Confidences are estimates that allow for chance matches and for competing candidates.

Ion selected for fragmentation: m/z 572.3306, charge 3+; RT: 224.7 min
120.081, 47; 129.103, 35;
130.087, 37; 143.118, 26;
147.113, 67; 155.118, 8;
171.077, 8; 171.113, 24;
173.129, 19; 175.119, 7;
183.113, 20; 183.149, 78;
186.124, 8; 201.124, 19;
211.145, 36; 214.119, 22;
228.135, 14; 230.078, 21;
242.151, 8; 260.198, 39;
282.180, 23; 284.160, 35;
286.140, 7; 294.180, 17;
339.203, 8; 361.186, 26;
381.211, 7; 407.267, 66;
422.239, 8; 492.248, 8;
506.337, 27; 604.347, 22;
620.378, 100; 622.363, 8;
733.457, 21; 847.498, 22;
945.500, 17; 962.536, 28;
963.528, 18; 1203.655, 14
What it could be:
  LSTPIAGLDNINVFLK (prob. 0.99)
Modified residues: none
Explained intensity: 91%
Cleavages seen: 10 of 15
Source protein: LIM domain only protein 7 (LMO7, Q8WWI1)
Position in protein: 115-130
Species: Homo sapiens
Neutral mass: 1713.970 Da
Peak labels: 120.081 [imm. F], 129.103 [y1-H2O], 130.087 [y1-NH3], 143.118 [internal GL-CO], 147.113 [y1], 171.113 [internal GL], 173.129 [a2], 183.113 [b2-H2O], 183.149 [internal PI-CO], 186.124 [internal NV-CO], 201.124 [b2], 211.145 [internal PI], 214.119 [internal NV], 228.135 [internal NI], 230.078 [internal DN], 242.151 [internal IAG], 260.198 [y2], 282.180 [internal PIA], 284.160 [b3-H2O], 286.140 [internal STP], 339.203 [internal PIAG], 361.186 [internal NVF], 381.211 [b4-H2O], 407.267 [y3], 506.337 [y4], 620.378 [y5], 622.363 [b7-H2O], 733.457 [y6], 847.498 [y7], 945.500 [y8-NH3], 962.536 [y8], 1203.655 [y11]

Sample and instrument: organism=Homo sapiens. Experimental condition: material: cell line; strain: JHOS2. The protease here was trypsin. Method used for fragmentation: HCD.